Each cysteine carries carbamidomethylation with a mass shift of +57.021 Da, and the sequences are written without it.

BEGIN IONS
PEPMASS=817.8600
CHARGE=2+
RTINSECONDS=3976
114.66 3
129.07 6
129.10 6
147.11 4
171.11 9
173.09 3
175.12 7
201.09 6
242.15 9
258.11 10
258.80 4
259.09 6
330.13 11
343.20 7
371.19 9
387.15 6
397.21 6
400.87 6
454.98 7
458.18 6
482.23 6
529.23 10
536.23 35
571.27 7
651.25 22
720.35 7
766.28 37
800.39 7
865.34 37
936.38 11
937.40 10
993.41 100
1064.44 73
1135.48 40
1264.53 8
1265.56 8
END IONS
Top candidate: LGAEEAAGAVDDGGCSR, probability 99%
PTMs: only the fixed ones; Calculated monoisotopic mass: 1633.7002 Da; Precursor mass error: +3.2 ppm; Backbone bonds with an ion: 12 of 16; Protein: T-box transcription factor TBX18 (TBX18, O95935); Taxon: Homo sapiens; Precursor neutral mass: 1633.705 Da; Order taken from the database: L1-G2, G13-S16
Peak assignments:
| m/z | ion |
|---|---|
| 175.12 | y(1) |
| 536.23 | y(5) |
| 651.25 | y(6) |
| 766.28 | y(7) |
| 865.34 | y(8) |
| 936.38 | y(9) |
| 993.41 | y(10) |
| 1064.44 | y(11) |
| 1135.48 | y(12) |
| 1264.53 | y(13) |
| 171.11 | b(2) |
| 242.15 | b(3) |
| 371.19 | b(4) |
| 571.27 | b(6) |
| 482.23 | b(5)-H2O |
| 343.20 | a(4) |
| 129.07 | int. GA |
| 173.09 | int. AE-CO |
| 201.09 | int. AE |
| 258.11 | int. GAE |
| 259.09 | int. EE |
| 330.13 | int. AEE |
| 387.15 | int. GAEE |

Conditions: The sample was prepared from Homo sapiens. Sample conditions: strain: HEK293T; material: cells; method: Q Exactive, data-dependent MS/MS. Proteolytic enzyme: trypsin. Which fragmentation method? HCD.